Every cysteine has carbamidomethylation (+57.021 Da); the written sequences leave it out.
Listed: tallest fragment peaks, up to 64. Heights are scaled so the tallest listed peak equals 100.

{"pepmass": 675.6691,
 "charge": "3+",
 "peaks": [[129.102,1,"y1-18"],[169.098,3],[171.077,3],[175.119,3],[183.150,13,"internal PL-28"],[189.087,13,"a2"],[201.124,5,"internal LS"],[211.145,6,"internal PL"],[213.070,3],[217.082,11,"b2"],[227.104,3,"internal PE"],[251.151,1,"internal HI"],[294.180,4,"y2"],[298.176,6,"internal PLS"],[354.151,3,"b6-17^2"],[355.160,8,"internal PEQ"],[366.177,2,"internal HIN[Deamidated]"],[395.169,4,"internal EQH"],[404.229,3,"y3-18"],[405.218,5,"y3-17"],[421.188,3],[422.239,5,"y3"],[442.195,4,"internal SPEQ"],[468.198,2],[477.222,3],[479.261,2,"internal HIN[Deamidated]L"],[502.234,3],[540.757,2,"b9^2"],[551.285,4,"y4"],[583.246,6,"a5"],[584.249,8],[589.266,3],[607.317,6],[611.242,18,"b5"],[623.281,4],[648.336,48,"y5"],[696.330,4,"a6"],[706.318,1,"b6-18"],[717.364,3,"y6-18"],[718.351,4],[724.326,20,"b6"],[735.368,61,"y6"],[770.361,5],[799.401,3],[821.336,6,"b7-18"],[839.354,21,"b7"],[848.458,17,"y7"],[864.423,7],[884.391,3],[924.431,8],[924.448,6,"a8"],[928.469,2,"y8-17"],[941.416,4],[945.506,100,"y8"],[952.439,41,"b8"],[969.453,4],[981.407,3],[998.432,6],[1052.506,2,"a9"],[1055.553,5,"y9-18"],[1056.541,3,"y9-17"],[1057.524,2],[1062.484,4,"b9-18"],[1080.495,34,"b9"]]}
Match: SEEQHIN[Deamidated]LQPLSPEQFK - 99%
Mods: deamidation on N7 | Elemental formula: C89H137N23O31 | Theoretical neutral mass: 2023.9851 Da | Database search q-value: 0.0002 | Neutral mass: 2023.985 Da

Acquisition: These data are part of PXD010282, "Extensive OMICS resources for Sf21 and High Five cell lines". Species in the dataset: Spodoptera frugiperda and Trichoplusia ni. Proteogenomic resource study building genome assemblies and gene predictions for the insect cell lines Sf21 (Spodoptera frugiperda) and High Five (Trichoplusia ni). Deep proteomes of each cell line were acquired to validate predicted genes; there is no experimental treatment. Recorded for this sample: strain: High Five; material: cells; extract: tryptic peptides, high pH reversed-phase prefractionated; method: MaxQuant Andromeda peak list, HCD FTMS. Proteins were subjected to digestion with trypsin. These are deconvoluted peaks, so an ion of higher charge, the precursor included, can appear at its 1+ m/z.